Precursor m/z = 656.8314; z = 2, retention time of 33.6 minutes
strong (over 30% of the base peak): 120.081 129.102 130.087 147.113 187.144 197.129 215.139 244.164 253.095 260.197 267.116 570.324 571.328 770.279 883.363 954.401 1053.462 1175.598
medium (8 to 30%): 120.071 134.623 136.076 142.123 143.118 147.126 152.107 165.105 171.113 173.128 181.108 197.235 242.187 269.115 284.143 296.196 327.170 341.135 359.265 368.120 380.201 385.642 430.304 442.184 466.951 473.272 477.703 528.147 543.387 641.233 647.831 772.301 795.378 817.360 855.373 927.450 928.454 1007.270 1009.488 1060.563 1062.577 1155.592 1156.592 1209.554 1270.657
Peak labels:
m/z 954.401: b8
m/z 770.279: b6
m/z 147.113: y1
m/z 260.197: y2
m/z 253.095: b2
m/z 129.102: y1-H2O
m/z 883.363: b7
m/z 1053.462: b9
m/z 130.087: y1-NH3
m/z 1175.598: y10
m/z 641.233: b5
m/z 528.147: b4
m/z 477.703: b8(2+)
m/z 1060.563: y9
m/z 430.304: y4
m/z 442.184: b7(2+)
m/z 385.642: b6(2+)
m/z 359.265: y3
m/z 647.831: precursor-H2O(2+)
m/z 543.387: y5
m/z 368.120: b3
m/z 171.113: int AV
m/z 242.187: y2-H2O
m/z 143.118: int AV-CO
m/z 473.272: y8(2+)
Peptide: HDDC[Carbamidomethyl]LEIAVLK (99%)
Formula: C56H93N15O19S
Precursor mass error: -0.8 ppm
Cleavages seen: 10 of 10
Protein match: Nickel-responsive regulator (nikR, P0A6Z8)
Species: Escherichia coli
Neutral mass: 1311.648 Da
Peptide ends: one end was not made by the enzyme
Order taken from the database: none

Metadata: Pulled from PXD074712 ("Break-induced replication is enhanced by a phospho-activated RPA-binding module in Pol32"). Species in the dataset: Escherichia coli and Saccharomyces cerevisiae. Protease used: trypsin. Tandem mass spectra were obtained on Orbitrap Exploris 480 by means of HCD fragmentation.